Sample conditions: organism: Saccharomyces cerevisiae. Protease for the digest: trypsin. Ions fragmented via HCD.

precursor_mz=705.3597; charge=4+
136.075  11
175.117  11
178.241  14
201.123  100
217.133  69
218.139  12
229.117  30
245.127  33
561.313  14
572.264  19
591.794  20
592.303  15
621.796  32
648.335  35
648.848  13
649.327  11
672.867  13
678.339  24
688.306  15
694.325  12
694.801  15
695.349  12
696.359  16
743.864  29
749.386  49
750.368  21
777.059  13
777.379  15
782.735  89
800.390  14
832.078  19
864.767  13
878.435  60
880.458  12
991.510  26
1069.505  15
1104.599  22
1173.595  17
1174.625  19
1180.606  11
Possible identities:
1. DLPFPLENQHNFYVLIETSGSNKR [90%]
Calculated monoisotopic mass: 2817.4086 Da | Precursor error: +0.4 ppm | Matched intensity: 61% | Cleavages seen: 10 of 23 | Order not fixed by the main ion series: D1-L2, P3-F4, L6-V14, G20-K23
Ion assignments:
| m/z | ion |
|---|---|
| 136.08 | Y immonium |
| 175.12 | y1 |
| 201.12 | a2 |
| 217.13 | PF-CO internal |
| 218.14 | PF-CO internal+i |
| 229.12 | b2 |
| 245.13 | PF internal |
| 561.31 | y5 |
| 648.34 | y6 |
| 749.39 | y7 |
| 750.37 | y19^3 |
| 782.74 | y20^3 |
| 878.44 | y8 |
| 991.51 | y9 |
| 1104.60 | y10 |
| 1173.60 | y20^2 |